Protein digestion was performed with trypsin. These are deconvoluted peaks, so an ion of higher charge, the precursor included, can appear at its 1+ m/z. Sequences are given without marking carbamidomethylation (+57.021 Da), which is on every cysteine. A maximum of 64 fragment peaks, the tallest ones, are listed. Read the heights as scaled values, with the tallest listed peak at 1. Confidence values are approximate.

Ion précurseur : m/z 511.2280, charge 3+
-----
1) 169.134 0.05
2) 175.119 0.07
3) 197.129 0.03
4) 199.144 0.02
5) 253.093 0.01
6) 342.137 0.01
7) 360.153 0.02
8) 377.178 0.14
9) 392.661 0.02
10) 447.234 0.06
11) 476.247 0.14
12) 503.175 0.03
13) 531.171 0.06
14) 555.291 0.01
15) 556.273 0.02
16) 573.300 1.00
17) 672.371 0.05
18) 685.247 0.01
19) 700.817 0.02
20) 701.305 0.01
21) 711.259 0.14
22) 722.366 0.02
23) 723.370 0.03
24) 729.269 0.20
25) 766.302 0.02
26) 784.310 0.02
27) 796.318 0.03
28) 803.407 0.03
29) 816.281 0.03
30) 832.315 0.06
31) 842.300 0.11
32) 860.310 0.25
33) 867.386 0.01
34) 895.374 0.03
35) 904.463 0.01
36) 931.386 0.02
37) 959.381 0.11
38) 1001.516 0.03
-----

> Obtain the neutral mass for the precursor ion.
With 1.00728 as the proton mass, (m/z − 1.00728) × 3 = 1530.662 Da.

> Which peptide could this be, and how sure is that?
MM(ox)DHPTMVPVSDR
Posterior probability: 0.95
Other possibilities: M(ox)MDHPTMVPVSDR - 0.05
Positional isomers that this scan does not fully resolve.

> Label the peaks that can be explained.
169.134 int VP-CO; 175.119 y1; 197.129 int VP; 253.093 int DH; 360.153 y3-NH3; 377.178 y3; 476.247 y4; 503.175 a4; 531.171 b4; 555.291 y5-H2O; 556.273 y5-NH3; 573.300 y5; 672.371 y6; 700.817 y12^2; 711.259 b6-H2O; 729.269 b6; 796.318 b7-CH4SO; 803.407 y7; 832.315 a7; 842.300 b7-H2O; 860.310 b7; 904.463 y8; 931.386 a8; 959.381 b8; 1001.516 y9

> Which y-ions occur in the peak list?
y1, y3, y4, y5, y6, y7, y8, y9 and y12.

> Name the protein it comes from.
RNA helicase (LOC113495046, A0A7E5VM76, Trichoplusia ni), residues 358 to 370.

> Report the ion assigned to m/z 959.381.
m/z 959.381 is b8: the first 8 residues (MMDHPTMV), charge 1+.

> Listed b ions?
b4, b6, b7 and b8.